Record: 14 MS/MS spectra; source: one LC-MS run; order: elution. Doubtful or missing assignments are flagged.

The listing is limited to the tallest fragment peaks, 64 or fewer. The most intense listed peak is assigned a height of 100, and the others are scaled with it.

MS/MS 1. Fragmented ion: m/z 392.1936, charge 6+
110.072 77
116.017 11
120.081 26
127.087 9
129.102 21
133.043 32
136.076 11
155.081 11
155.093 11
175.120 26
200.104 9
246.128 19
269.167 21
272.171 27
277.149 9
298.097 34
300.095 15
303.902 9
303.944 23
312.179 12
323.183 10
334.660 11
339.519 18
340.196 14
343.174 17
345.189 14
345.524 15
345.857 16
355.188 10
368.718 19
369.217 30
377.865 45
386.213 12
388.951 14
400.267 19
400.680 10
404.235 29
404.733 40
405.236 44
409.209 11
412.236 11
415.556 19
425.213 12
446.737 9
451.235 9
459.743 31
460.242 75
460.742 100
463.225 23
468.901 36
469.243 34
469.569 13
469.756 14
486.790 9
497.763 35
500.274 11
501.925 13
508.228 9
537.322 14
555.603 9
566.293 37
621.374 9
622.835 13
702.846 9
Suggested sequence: KGHQFSC[+57.0215]VC[+57.0215]LHGDRKPHER - firm, 99%
Molecular formula: C98H154N36O28S2 | Matched intensity: 46%
Marked peaks: y1 (175.120), y7^2 (469.243), y8^2 (497.763), y9^2 (566.293), y9^3 (377.865), y10^2 (622.835), y10^3 (415.556), y11^2 (702.846), y11^3 (468.901), y12^3 (501.925), b3 (323.183), b4 (451.235), b6^2 (343.174), y7-H2O^2 (460.242), y7-NH3^2 (460.742), b6-NH3^2 (334.660), imm. H (110.072), imm. F (120.081), imm. C(cam) (133.043)

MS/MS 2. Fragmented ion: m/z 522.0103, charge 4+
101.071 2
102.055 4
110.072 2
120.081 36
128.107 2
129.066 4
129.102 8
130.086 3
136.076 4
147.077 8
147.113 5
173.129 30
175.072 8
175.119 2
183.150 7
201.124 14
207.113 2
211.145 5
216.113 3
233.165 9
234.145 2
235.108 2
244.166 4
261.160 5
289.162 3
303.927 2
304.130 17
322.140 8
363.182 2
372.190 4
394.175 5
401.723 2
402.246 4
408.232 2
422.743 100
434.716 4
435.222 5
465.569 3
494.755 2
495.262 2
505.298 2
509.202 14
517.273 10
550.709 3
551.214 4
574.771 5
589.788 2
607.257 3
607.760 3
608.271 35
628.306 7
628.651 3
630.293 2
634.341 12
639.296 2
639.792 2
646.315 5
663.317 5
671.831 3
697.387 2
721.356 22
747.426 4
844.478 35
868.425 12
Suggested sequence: FPGIKHEYQANGPEDLNR - good, 90%
Molecular formula: C92H137N27O29 | Matched intensity: 18%
Marked peaks: y1 (175.119), y2 (289.162), y3 (402.246), y4 (517.273), y5 (646.315), y6^2 (372.190), b12^2 (671.831), y5-H2O (628.306), y6-H2O^2 (363.182), y11-NH3^2 (630.293), b12-NH3^2 (663.317), imm. Q (101.071), imm. E (102.055), imm. H (110.072), imm. F (120.081), imm. Y (136.076)
Probable second peptide in the scan: SSFLVDC[+57.0215]SK [z=2] - y1 (147.113), b2 (175.072), y2 (234.145), b3 (322.140), y3 (394.175), b4 (435.222), y4 (509.202), y5 (608.271), y6 (721.356), y7 (868.425)

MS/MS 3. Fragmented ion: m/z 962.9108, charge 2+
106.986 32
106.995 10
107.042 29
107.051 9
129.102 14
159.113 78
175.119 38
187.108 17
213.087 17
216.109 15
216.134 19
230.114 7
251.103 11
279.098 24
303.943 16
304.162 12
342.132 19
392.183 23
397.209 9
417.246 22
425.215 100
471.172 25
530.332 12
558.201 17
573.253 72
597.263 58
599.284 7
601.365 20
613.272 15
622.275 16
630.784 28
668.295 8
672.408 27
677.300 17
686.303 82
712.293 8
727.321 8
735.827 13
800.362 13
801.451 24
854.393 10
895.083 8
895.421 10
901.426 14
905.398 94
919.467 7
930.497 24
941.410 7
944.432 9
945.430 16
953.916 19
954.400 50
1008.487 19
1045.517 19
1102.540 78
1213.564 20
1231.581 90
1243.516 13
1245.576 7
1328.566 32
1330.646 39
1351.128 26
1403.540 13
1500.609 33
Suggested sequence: DYLLC[+57.0215]DYNRDGDSYR - firm, 99%
Molecular formula: C81H117N23O30S | Matched intensity: 34%
Marked peaks: y1 (175.119), y3 (425.215), y5 (597.263), y6 (712.293), y9^2 (573.253), y14^2 (905.398), b2 (279.098), b3 (392.183), b10 (1328.566), b12 (1500.609), y11-NH3 (1403.540), a2 (251.103), p-NH3^2 (954.400)

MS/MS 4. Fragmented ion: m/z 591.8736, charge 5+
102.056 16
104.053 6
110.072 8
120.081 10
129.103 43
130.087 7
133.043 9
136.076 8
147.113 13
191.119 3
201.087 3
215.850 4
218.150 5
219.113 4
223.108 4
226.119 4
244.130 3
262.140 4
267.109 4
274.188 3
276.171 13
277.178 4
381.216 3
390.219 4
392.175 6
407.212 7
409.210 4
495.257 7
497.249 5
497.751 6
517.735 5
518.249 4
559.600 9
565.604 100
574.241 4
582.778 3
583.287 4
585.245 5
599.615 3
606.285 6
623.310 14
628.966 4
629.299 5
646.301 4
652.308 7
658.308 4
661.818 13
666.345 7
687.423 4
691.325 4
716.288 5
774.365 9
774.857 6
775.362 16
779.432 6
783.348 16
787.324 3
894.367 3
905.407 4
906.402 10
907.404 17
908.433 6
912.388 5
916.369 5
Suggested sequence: EHTSHLEAELEKHMAAASAEC[+57.0215]QNYAK - good, 90%
Molecular formula: C123H191N37O44S2 | Matched intensity: 37%
Marked peaks: y1 (147.113), y2 (218.150), y3 (381.216), y4 (495.257), y5 (623.310), y6 (783.348), y6^2 (392.175), y7 (912.388), b2 (267.109), b8 (905.407), b9^2 (517.735), b17^3 (629.299), b18^3 (658.308), y1-H2O (129.103), y1-NH3 (130.087), y5-NH3 (606.285), y7-H2O (894.367), b5-H2O (574.241), a1 (102.056), imm. M (104.053), imm. H (110.072), imm. C(cam) (133.043), imm. Y (136.076)

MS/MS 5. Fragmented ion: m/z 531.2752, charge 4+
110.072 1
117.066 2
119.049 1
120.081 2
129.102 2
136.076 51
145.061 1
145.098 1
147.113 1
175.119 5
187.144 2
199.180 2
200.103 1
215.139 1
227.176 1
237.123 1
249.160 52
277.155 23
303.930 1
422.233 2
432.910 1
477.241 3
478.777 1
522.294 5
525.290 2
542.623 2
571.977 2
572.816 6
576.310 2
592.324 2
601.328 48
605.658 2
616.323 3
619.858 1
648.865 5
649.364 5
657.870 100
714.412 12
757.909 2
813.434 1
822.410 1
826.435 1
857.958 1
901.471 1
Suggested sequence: GSYTAQFEHTILLRPTC[+57.0215]K - good, 90%
Molecular formula: C94H148N26O28S | Matched intensity: 19%
Marked peaks: y1 (147.113), y10^2 (619.858), y12^2 (757.909), y14^3 (571.977), y15^3 (605.658), b2 (145.061), b15^2 (857.958), y1-H2O (129.102), y13-NH3^2 (813.434), a2 (117.066), imm. H (110.072), imm. F (120.081), imm. Y (136.076)

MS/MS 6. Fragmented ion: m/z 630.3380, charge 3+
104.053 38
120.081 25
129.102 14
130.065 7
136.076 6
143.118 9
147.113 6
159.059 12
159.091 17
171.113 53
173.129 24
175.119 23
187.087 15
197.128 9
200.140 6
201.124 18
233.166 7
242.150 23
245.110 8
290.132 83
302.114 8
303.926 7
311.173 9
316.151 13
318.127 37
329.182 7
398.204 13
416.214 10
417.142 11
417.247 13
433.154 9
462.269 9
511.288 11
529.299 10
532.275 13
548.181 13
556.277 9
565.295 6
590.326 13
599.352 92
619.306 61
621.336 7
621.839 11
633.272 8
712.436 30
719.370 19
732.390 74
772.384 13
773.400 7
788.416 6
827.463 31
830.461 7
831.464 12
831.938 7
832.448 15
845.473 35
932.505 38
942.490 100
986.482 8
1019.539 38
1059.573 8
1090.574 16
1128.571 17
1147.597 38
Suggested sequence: LSKAEQDIATLEQSISR - good, 90%
Molecular formula: C79H137N23O30 | Matched intensity: 12%
Marked peaks: y1 (175.119), y4 (462.269), y5 (590.326), y6 (719.370), y7 (832.448), b2 (201.124), b5 (529.299), b6^2 (329.182), b7 (772.384), b5-H2O (511.288), a2 (173.129)
Probable second peptide in the scan: IGASSLLSDIER [z=2] - b2 (171.113), b3 (242.150), b5 (416.214), y3 (417.247), y4 (532.275), y5 (619.306), y6 (732.390), y7 (845.473), y8 (932.505), y9 (1019.539), y10 (1090.574), y11 (1147.597)

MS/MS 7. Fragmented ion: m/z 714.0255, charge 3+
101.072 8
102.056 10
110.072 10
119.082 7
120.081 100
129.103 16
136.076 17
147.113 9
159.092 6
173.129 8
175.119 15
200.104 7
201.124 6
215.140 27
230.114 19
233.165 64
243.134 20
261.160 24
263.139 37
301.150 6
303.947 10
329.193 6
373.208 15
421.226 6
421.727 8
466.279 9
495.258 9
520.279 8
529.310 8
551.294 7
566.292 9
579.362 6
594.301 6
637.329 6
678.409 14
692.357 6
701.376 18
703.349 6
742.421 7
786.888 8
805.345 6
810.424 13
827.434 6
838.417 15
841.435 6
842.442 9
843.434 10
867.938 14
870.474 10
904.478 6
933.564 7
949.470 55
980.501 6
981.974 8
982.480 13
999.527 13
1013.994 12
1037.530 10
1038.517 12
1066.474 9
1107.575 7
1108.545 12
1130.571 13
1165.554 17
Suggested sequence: LEYDAYRTDLEELSLGPR - good, 90%
Molecular formula: C94H146N24O33 | Matched intensity: 23%
Marked peaks: y1 (175.119), y3 (329.193), y5 (529.310), y14^2 (810.424), y15^2 (867.938), y16^2 (949.470), y17^2 (1013.994), b2 (243.134), a2 (215.140), imm. E (102.056), imm. Y (136.076)

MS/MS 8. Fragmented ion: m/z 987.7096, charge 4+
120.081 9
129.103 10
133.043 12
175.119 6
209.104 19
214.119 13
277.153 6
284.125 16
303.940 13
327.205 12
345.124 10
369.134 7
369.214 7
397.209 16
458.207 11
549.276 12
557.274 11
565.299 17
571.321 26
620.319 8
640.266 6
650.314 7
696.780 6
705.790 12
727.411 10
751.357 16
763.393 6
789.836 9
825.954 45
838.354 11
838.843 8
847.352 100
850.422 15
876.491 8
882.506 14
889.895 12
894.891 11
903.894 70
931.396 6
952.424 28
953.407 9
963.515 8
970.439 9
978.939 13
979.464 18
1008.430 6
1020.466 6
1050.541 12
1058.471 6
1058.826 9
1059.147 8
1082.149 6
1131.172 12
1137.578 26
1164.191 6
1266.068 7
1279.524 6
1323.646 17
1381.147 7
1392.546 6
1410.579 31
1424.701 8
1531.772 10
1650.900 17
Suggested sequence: SPC[+57.0215]IVFADADLDIAVEFAHHGVFYHQGQC[+57.0215]C[+57.0215]VAASR - tentative, 60%; or other - tentative, 40%
Marked peaks: y1 (175.119), y9 (1008.430), y22^2 (1266.068), y28^3 (1058.471), y29^3 (1082.149), y30^3 (1131.172), y31^3 (1164.191), b3 (345.124), b4 (458.207), b5 (557.274), imm. F (120.081), imm. C(cam) (133.043)

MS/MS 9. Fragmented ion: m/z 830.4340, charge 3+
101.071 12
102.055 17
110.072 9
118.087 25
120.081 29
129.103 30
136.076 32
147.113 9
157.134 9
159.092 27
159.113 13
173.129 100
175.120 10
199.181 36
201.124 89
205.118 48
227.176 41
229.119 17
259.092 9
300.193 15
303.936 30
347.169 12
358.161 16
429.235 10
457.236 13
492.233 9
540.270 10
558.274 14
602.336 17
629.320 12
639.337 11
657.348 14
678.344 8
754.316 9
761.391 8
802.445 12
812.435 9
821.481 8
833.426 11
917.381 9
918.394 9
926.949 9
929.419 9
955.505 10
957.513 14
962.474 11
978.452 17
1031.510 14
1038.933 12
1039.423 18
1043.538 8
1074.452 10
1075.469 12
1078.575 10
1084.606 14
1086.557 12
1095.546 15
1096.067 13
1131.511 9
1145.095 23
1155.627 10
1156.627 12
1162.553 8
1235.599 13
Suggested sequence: TVVEEVVDGKVVSSEVKEIEESV - firm, 99%
Molecular formula: C107H181N25O42 | Matched intensity: 47%
Marked peaks: y1 (118.087), y2 (205.118), y7 (833.426), y11 (1235.599), y20^2 (1095.546), y21^2 (1145.095), b2 (201.124), b3 (300.193), b4 (429.235), b5 (558.274), b6 (657.348), b11 (1155.627), b18^2 (957.513), b20^2 (1078.575), y9-H2O (1043.538), y20-H2O^2 (1086.557), b5-H2O (540.270), b6-H2O (639.337), a2 (173.129), VE internal (229.119), EE internal (259.092), VEE internal (358.161), imm. E (102.055), b11+i (1156.627)

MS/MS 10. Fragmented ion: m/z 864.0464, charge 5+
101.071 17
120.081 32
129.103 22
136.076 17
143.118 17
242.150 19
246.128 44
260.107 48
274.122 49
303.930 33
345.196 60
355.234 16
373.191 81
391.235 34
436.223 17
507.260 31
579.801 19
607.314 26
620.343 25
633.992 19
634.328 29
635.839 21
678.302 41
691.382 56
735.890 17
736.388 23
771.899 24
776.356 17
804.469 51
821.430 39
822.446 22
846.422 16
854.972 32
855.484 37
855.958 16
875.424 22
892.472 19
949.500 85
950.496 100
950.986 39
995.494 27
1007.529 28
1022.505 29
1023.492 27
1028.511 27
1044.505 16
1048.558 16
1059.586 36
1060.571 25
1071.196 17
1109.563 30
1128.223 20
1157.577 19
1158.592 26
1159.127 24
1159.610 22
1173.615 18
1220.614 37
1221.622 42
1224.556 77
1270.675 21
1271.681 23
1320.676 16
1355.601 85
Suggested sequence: AITKYGVKPHDIFEANDLFENTNHTQVQSTLLALASMAK - tentative, 60%; or other - tentative, 40%
Marked peaks: y4 (436.223), y5 (507.260), y6 (620.343), y7 (691.382), y8 (804.469), b17^2 (950.496), b17^3 (633.992), b26^3 (995.494), b27^3 (1028.511), b28^3 (1071.196), b34^3 (1270.675), y1-H2O (129.103), imm. Q (101.071), imm. F (120.081), imm. Y (136.076), b17^3+i (634.328)

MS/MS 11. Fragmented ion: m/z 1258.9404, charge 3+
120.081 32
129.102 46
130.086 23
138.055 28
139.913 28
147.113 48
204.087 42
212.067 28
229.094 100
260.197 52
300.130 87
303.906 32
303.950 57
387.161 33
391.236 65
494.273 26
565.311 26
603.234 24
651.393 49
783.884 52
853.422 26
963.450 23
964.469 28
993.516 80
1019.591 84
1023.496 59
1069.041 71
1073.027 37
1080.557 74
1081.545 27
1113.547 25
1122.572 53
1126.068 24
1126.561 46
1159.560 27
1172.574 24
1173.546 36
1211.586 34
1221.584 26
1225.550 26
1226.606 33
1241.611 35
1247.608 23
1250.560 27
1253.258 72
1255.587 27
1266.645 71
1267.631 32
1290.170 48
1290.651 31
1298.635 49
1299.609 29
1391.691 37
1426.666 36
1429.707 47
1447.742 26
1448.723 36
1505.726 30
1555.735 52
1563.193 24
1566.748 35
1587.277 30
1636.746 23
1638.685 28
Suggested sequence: NNASTDYDLSDKSINPLGGFVHYGEVTNDFIMLK - good, 90%
Molecular formula: C167H252N42O56S | Matched intensity: 47%
Marked peaks: y1 (147.113), y2 (260.197), y3 (391.236), y5 (651.393), y9 (1080.557), y11 (1266.645), y12 (1429.707), y13 (1566.748), y13^2 (783.884), y19^2 (1069.041), y20^2 (1126.068), y23^2 (1290.170), y26^2 (1447.742), b2 (229.094), b3 (300.130), b4 (387.161), b6 (603.234), b22^2 (1173.546), y1-H2O (129.102), y1-NH3 (130.086), y8-NH3 (964.469), b2-NH3 (212.067), p-NH3^3 (1253.258), imm. F (120.081), y20^2+i (1126.561)

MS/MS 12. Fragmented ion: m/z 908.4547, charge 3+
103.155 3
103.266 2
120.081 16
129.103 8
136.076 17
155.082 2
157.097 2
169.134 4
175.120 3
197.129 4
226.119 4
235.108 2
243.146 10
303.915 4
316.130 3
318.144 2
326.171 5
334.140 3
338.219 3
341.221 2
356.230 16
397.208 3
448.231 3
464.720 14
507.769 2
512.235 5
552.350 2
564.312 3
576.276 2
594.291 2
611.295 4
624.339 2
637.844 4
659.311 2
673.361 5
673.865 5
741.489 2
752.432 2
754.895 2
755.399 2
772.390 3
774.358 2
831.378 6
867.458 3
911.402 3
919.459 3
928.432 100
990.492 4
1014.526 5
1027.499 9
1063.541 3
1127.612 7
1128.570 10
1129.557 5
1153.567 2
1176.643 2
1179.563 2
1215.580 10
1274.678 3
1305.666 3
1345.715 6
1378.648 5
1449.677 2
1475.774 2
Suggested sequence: NKIPVEADFLFAYSTVPGYYSWR - firm, 99%
Molecular formula: C131H183N29O35 | Matched intensity: 83%
Marked peaks: y1 (175.120), y3 (448.231), y4 (611.295), y5 (774.358), y6 (831.378), y7 (928.432), y7^2 (464.720), y8 (1027.499), y10 (1215.580), y11 (1378.648), y12 (1449.677), b2 (243.146), b3 (356.230), b5 (552.350), b7 (752.432), b8 (867.458), b9 (1014.526), b9^2 (507.769), b10 (1127.612), b10^2 (564.312), b11 (1274.678), b11^2 (637.844), b12 (1345.715), b12^2 (673.361), b13^2 (754.895), y7-NH3 (911.402), b2-NH3 (226.119), b3-H2O (338.219), b20-H2O^2 (1129.557), PG internal (155.082), PV-CO internal (169.134), PV internal (197.129), AY internal (235.108), PGY internal (318.144), PVE internal (326.171), ADF internal (334.140), PVEA internal (397.208), PVEAD internal (512.235), imm. F (120.081), imm. Y (136.076), b12^2+i (673.865), b13^2+i (755.399)

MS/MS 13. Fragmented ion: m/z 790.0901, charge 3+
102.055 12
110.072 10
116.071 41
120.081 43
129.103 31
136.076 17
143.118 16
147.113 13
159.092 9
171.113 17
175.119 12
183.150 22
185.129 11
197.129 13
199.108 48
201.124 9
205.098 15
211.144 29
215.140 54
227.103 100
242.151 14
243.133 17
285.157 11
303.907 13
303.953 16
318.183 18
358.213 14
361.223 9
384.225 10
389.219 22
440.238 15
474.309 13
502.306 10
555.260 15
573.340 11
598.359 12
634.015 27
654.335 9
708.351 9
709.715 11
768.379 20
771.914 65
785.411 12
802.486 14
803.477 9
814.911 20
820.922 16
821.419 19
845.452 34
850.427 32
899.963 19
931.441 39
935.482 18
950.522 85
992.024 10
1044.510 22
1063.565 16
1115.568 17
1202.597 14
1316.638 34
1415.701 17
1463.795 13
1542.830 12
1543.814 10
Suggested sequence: ELPEPLFPFSHFHQFIAAIK - good, 90%
Molecular formula: C117H166N26O27 | Matched intensity: 30%
Marked peaks: y1 (147.113), y13 (1542.830), y13^2 (771.914), y14^2 (845.452), y16^2 (950.522), y18^2 (1063.565), b2 (243.133), y1-H2O (129.103), a1 (102.055), a2 (215.140), PLF internal (358.213), imm. H (110.072), imm. F (120.081)
Probable second peptide in the scan: FGLALAVAGGVVNSALYNVDAGHR [z=3] - y1 (175.119), b2 (205.098), b3 (318.183), b4 (389.219), y4 (440.238), b5 (502.306), b6 (573.340), y6 (654.335), y7 (768.379), y8 (931.441), y10 (1115.568), y11 (1202.597), y12 (1316.638), y13 (1415.701)

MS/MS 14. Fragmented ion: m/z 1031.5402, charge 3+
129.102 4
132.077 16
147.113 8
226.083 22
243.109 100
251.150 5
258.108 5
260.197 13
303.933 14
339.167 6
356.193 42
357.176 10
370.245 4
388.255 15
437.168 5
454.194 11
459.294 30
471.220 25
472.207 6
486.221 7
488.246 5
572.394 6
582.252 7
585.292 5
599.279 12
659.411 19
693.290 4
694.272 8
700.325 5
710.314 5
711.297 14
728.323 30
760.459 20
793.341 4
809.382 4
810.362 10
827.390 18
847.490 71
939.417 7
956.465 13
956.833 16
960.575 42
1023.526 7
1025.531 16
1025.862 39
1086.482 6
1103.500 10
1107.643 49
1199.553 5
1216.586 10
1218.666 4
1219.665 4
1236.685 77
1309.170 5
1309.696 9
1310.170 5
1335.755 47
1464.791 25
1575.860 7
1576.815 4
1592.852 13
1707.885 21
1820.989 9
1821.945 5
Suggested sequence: QPHILLLDEATSALDTESEKVVQEALDK - tentative, 60%; or GYTDHDRKILQLC[+57.0215]GELFDLGATSLQLK selected as M+1 - speculative, 10%; or other - speculative, 30%
More than one sequence is compatible with the scan.
Marked peaks (top candidate): y1 (147.113), y24^2 (1309.170), y1-H2O (129.102), p-H2O^3 (1025.531), p-NH3^3 (1025.862)

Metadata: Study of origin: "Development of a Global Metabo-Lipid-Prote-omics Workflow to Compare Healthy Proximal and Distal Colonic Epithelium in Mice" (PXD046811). Material from Mus musculus was analysed. Conditions of this sample: genotype: wild type; health: healthy. Digestion: trypsin. Spectra from Q Exactive HF-X, fragmentation method HCD.